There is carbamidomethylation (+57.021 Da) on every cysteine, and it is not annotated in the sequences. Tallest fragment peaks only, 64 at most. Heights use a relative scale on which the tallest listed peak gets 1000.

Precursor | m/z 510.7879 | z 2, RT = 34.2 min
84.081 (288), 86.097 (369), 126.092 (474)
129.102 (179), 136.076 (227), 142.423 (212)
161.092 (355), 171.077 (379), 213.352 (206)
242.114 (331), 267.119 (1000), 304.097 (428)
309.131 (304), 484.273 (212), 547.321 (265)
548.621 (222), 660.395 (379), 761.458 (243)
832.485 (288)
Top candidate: TSATLTGLTR, fairly high
Chemical formula: C42H77N13O16
Mass error: +0.1 ppm
Share of listed intensity explained: 41%
Backbone bonds with an ion: 4 of 9
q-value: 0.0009
Protein's organism: Homo sapiens
Observed mass: 1019.561 Da
Termini: one end was not made by the enzyme
Order not shown by the fragments: T1-S2, T6-R10
Matched peaks: {"171.08": "b2-18", "660.40": "y6", "86.10": "immonium L/I", "161.09": "a2", "242.11": "b3-18", "832.49": "y8", "547.32": "y5", "761.46": "y7"}

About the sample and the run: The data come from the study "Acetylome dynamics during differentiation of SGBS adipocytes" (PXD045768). Derived from Homo sapiens. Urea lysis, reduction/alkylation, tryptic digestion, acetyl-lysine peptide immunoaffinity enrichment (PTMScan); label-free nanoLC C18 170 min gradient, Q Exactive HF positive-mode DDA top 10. The sample: strain: SGBS; material: differentiating adipocytes (cells); treatment: adipogenic differentiation; extract: acetyl-lysine immunoaffinity enriched peptides. The proteins were cleaved with trypsin. Instrument: Q Exactive HF.